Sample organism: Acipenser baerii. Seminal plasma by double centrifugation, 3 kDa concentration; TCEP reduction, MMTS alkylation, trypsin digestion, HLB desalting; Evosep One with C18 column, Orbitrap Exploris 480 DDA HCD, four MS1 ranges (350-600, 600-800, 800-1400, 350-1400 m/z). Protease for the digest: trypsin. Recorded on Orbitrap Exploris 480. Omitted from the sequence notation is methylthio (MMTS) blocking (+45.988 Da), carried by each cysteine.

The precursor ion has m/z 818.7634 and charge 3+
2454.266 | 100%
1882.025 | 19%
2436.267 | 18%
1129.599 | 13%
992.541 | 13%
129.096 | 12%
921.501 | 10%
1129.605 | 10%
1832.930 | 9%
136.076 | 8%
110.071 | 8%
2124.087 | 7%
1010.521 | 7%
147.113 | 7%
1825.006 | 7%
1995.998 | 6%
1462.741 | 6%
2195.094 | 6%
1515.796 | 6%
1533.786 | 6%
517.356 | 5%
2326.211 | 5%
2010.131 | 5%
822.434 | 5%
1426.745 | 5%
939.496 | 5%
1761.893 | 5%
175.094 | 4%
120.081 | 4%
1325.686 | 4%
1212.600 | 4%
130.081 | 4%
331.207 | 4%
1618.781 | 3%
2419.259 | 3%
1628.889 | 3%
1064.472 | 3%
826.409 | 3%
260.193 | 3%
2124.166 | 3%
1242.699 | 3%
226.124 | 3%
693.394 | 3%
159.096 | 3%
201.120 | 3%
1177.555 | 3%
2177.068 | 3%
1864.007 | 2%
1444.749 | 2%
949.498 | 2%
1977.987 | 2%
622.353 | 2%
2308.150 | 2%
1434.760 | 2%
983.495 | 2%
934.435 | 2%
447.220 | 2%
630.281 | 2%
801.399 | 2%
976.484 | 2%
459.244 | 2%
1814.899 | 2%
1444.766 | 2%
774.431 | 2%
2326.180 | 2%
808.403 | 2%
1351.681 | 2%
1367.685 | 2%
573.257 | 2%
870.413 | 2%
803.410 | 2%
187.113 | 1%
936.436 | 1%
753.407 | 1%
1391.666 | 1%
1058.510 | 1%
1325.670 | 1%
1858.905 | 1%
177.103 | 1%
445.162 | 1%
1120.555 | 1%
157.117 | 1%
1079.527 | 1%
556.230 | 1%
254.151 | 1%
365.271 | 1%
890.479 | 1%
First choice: GASDNKGPVLAWLHAVEAYQSLK
ID confidence: fairly high
Modifications: none | Molecular formula: C111H172N30O33 | Mass error: -0.8 ppm | Intensity explained: 49% | From protein: Cytosolic non-specific dipeptidase (EOD39_16164, A0A444V6J6) | Measured neutral mass: 2453.268 Da
Peak annotations: 2454.266 [precursor+]; 1882.025 [y17+]; 136.076 [imm(Y)]; 110.071 [imm(H)]; 1010.521 [b11+]; 147.113 [y1+]; 1825.006 [y16+]; 2195.094 [b21+]; 1515.796 [y13+]; 2326.211 [y21+]; 2010.131 [y18+]; 1426.745 [y12-H2O+]; 939.496 [b10+]; 1628.889 [y14+]; 826.409 [b9+]; 260.193 [y2+]; 2124.166 [y19+]; 2177.068 [b21-H2O+]; 1864.007 [y17-H2O+]; 2308.150 [b22+]; 630.281 [b7+]; 1444.766 [y12+]; 808.403 [b9-H2O+]; 573.257 [b6+]; 445.162 [b5+]; 556.230 [b6-NH3+]; 254.151 [GPV internal]